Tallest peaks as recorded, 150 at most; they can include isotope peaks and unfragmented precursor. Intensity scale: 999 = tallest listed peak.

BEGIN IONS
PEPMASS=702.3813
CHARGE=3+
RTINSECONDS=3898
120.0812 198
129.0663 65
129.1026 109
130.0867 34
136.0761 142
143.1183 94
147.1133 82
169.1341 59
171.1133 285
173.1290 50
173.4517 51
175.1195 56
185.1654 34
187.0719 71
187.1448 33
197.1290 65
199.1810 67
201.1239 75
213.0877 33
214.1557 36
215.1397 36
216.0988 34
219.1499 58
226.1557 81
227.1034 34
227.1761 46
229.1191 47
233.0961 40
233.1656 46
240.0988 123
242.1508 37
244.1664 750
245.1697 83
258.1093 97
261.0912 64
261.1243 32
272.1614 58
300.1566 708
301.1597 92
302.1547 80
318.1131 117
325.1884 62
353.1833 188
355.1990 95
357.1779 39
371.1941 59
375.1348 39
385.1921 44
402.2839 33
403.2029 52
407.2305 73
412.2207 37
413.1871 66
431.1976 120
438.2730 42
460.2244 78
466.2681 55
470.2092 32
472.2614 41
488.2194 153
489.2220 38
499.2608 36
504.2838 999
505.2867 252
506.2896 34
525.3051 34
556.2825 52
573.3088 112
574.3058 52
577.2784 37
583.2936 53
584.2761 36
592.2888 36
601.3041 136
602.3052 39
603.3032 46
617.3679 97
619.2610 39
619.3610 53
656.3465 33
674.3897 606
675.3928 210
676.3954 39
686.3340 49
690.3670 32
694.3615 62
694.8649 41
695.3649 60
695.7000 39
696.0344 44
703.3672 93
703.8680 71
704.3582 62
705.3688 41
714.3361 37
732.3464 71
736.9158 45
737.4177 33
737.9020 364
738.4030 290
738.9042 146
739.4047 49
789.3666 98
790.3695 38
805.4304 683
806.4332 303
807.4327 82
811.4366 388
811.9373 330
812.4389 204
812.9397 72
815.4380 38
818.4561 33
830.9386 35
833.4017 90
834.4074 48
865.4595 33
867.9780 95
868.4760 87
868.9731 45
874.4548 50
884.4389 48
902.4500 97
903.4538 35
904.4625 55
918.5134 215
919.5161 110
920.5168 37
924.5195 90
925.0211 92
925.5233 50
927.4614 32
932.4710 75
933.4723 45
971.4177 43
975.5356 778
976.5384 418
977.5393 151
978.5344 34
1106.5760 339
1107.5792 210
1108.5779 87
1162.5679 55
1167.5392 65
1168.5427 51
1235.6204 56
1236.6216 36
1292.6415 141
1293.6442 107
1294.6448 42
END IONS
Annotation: 120.0812 is imm. F, 175.1195 is y1, 240.0988 is b2-H2O, 258.1093 is b2, 353.1833 is b3-H2O, 371.1941 is b3, 402.2839 is y3, 466.2681 is b4-H2O, 737.9020 is y12^2, 738.4030 is y12^2 13C, 738.9042 is y12^2 13C2, 739.4047 is y12^2 13C3, 811.4366 is y13^2, 811.9373 is y13^2 13C, 812.4389 is y13^2 13C2, 812.9397 is y13^2 13C3, 867.9780 is y14^2, 868.4760 is y14^2 13C, 868.9731 is y14^2 13C2, 924.5195 is y15^2, 925.0211 is y15^2 13C, 925.5233 is y15^2 13C2
Sequences that fit:
- EQLIFPEVEFDKIDKVR (good, 90%)
Calculated monoisotopic mass: 2104.1205 Da
Mass error: +0.8 ppm
Share of listed intensity explained: 19%
Bonds covered: 6 of 16
Order taken from the database: E1-Q2, P6-D14, K15-V16
Probable co-eluting peptide: LGEMGLMGIPYPK/2 at m/z 703.36, with 147.1133 is y1, 171.1133 is b2, 244.1664 is y2, 300.1566 is b3, 407.2305 is y3, 431.1976 is b4, 488.2194 is b5, 504.2838 is y4, 601.3041 is b6, 617.3679 is y5, 674.3897 is y6, 732.3464 is b7, 789.3666 is b8, 805.4304 is y7, 902.4500 is b9, 918.5134 is y8, 975.5356 is y9, 1106.5760 is y10, 1162.5679 is b11, 1235.6204 is y11, 1292.6415 is y12

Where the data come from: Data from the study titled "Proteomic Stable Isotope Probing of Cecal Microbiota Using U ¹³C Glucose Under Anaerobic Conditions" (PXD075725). Recorded for this sample: organism: mouse cecal microbiota; treatment: 100% U-13C glucose labelling; medium: deoxygenated M9 medium with 0.3 g/L sodium thioglycolate; setting: anaerobic incubation. Protein digestion was performed with trypsin. The mass spectrometer used was Orbitrap Fusion Lumos, with HCD as the fragmentation method.